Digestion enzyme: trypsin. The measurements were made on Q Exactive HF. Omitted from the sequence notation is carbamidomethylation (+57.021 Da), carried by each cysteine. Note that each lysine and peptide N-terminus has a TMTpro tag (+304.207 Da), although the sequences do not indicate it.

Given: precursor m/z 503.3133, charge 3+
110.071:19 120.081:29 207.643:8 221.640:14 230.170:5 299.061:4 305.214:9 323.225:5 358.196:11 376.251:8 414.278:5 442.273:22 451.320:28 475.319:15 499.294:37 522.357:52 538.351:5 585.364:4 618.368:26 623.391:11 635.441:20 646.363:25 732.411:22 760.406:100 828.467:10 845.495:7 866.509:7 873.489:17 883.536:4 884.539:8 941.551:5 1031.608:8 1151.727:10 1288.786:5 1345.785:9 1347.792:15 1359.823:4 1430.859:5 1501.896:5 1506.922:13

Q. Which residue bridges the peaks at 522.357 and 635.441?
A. Gap 113.084: leucine or isoleucine (L/I), residue mass 113.084.

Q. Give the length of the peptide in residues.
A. It contains 8 residues.

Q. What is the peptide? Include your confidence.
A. HGFNLLAK - 0.99

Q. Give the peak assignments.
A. imm(H) (110.071), imm(F) (120.081), b1++ (221.640), intact tag (305.214), a1 (414.278), b1 (442.273), y1 (451.320), b2 (499.294), y2 (522.357), a3 (618.368), y3 (635.441), b3 (646.363), a4 (732.411), b4 (760.406), a5 (845.495), b5 (873.489)

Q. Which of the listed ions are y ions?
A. y1, y2 and y3.

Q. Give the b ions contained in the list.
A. b1, b2, b3, b4 and b5.